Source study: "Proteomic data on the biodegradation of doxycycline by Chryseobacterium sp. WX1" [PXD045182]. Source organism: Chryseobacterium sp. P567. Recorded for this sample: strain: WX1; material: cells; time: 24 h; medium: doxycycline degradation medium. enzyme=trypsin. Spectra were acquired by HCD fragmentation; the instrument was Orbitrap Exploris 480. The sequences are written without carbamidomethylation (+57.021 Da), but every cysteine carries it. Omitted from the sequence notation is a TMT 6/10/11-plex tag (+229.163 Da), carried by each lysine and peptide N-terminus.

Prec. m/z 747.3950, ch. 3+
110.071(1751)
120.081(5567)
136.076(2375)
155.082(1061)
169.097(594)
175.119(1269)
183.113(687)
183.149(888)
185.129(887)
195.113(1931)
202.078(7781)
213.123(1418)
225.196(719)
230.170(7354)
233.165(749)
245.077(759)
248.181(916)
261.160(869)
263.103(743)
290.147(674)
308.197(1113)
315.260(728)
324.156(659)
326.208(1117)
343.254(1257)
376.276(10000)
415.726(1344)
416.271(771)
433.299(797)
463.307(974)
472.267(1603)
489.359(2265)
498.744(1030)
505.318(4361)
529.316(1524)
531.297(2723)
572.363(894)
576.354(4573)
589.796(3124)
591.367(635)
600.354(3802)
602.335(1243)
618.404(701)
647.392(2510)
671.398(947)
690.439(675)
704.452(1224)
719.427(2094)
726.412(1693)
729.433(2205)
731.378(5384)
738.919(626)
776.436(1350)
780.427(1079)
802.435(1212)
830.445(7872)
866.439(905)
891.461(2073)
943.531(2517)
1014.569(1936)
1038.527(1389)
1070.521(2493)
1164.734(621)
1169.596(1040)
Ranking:
1. SVN(deam)AEVIASTFDEAAEK	0.99
Monoisotopic mass: 2239.1626 Da; Intensity explained: 50%; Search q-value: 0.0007
Peak assignments: 376.276 = y1, 505.318 = y2, 576.354 = y3, 647.392 = y4, 776.436 = y5, 891.461 = y6, 1038.527 = y7, 416.271 = b2, 531.297 = b3, 602.335 = b4, 731.378 = b5, 830.445 = b6, 943.531 = b7, 1014.569 = b8, 185.129 = int IA, 245.077 = int DE, 263.103 = int FD, 120.081 = immonium F, 230.170 = whole tag